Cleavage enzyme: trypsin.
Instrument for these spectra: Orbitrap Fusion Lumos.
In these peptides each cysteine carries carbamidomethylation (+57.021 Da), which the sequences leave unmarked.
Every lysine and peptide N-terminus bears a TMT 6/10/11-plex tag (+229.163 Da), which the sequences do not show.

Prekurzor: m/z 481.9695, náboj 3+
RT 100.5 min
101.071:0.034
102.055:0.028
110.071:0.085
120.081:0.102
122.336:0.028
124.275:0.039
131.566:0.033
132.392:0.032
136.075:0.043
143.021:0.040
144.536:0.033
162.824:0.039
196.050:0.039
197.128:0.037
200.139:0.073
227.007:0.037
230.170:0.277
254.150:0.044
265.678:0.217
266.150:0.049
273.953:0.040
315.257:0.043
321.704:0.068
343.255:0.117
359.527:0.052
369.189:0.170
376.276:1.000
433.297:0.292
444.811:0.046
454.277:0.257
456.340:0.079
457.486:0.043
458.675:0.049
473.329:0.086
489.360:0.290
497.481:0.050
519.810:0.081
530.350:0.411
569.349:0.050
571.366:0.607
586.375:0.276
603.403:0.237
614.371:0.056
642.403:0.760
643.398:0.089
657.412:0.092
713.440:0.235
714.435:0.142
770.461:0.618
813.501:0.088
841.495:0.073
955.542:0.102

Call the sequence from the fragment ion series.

The precursor at m/z 481.9695, charge 3+, has a neutral mass of 1442.887 Da.

y series | from C-terminus | start H2O + H+ (19.018):
y1 376.276: +357.258 = K(+229.16)
y2 489.360: +113.084 = L/I
y3 603.403: +114.043 = N
Gap from the last y ion to MH+: 840.49 = an open gap

b ions in order from the N-terminus, measured from a proton (1.007):
b1 343.255: +342.248 = L/I with the terminal +229.16
b2 456.340: +113.085 = L/I
b3 571.366: +115.026 = D
b4 642.403: +71.037 = A
b5 713.440: +71.037 = A
b6 770.461: +57.021 = G
b7 841.495: +71.034 = A
b8 955.542: +114.047 = N
Gap from the last b ion to MH+ - H2O: 470.34 = a gap consistent with K(+229.16) + L/I

Match = LLDAAGANLK, mass (calc.) = 1442.886 Da. These steps cannot tell L from I.

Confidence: 99%
Marked peaks: whole tag at 230.170 | a1 at 315.257 | b1 at 343.255 | y1 at 376.276 | b2 at 456.340 | y2 at 489.360 | b3 at 571.366 | y3-NH3 at 586.375 | y3 at 603.403 | b4 at 642.403 | y4-NH3 at 657.412 | b5 at 713.440 | y5-NH3 at 714.435 | b6 at 770.461 | a7 at 813.501 | b7 at 841.495 | b8 at 955.542